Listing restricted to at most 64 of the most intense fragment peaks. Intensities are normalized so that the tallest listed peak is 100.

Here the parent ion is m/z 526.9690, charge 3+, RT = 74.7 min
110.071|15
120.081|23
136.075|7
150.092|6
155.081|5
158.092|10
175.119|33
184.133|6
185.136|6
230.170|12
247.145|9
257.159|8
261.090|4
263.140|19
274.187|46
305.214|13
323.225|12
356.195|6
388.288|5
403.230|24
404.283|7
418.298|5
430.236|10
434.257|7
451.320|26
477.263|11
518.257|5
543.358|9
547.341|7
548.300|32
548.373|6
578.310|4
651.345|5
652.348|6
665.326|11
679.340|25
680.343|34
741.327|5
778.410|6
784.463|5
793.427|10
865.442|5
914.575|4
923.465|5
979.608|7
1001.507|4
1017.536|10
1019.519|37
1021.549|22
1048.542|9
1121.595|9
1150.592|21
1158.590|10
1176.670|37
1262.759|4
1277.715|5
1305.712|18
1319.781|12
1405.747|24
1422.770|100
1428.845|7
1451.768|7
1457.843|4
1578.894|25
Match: [TMTpro]-VRPGSLFDEVR (confident, 99%)
Monoisotopic mass: 1577.8850 Da
Explained intensity: 39%
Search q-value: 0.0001
Source protein: NK-tumor recognition protein (Nktr, P30415)
Residues: 1263-1273
Species: Mus musculus
Identified fragments: y2 274.187, b8 1176.670, y9 1019.519, y1 175.119, p 1578.894, y3 403.230, immonium F 120.081, b9 1305.712, whole tag 305.214, y5 665.326, y10-17 1158.590, y1-17 158.092, b2-17 543.358, y2-17 257.159, b1 404.283, y6 778.410, a9 1277.715, b5-17 784.463, y4 518.257, y7 865.442, y9-18 1001.507, b6 914.575

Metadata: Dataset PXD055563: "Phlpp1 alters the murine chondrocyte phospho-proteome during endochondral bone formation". Organism of origin: Mus musculus. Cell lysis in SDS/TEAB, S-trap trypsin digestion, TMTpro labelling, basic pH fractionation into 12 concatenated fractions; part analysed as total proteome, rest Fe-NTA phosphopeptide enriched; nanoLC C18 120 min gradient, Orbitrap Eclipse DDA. Protease for the digest: trypsin.